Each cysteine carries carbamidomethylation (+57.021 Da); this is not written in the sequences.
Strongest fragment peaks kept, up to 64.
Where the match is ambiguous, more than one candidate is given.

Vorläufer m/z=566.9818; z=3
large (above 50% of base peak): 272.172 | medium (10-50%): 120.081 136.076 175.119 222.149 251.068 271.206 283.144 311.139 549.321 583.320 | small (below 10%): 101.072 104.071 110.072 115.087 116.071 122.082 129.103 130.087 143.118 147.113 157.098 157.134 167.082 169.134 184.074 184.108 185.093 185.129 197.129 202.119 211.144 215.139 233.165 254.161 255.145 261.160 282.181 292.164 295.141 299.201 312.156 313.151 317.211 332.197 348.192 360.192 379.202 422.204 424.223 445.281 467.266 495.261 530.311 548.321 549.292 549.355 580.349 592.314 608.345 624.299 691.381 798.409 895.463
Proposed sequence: YFIALPVPSQPVDPR (confidence 99%)
Calculated monoisotopic mass: 1697.9141 Da
Mass error: +5.6 ppm
Share of listed intensity explained: 70%
Precursor neutral mass: 1697.924 Da
Assigned peaks: immonium Q 101.072, immonium F 120.081, immonium Y 136.076, int PS-CO 157.098, int IA-CO 157.134, int PS-H2O 167.082, int PV-CO 169.134, y1 175.119, int PS 185.093, int IA 185.129, int PV 197.129, int LP 211.144, int FI-CO 233.165, y2-H2O 254.161, y2-NH3 255.145, int FI 261.160, y2 272.172, int ALP 282.181, a2 283.144, y5 2+ 292.164, int PSQ-H2O 295.141, b2 311.139, int PVD 312.156, int PSQ 313.151, int FIA 332.197, b3 424.223, int FIAL 445.281, a4 467.266, b4 495.261, a5 580.349, y5 583.320, b5 608.345, int PSQPVD 624.299, y7 798.409, y8 895.463

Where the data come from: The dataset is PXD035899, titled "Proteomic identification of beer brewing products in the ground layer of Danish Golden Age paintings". Canvas samples extracted in GuHCl/TCEP/CAA/Tris at 80°C, LysC then trypsin digestion, C18 stage-tip cleanup; nanoLC C18 77 min gradient, DDA on Q Exactive HF (pilot top12, main top10) or Q Exactive HF-X. The digestion used trypsin. Instrument = Q Exactive HF; fragmentation = HCD.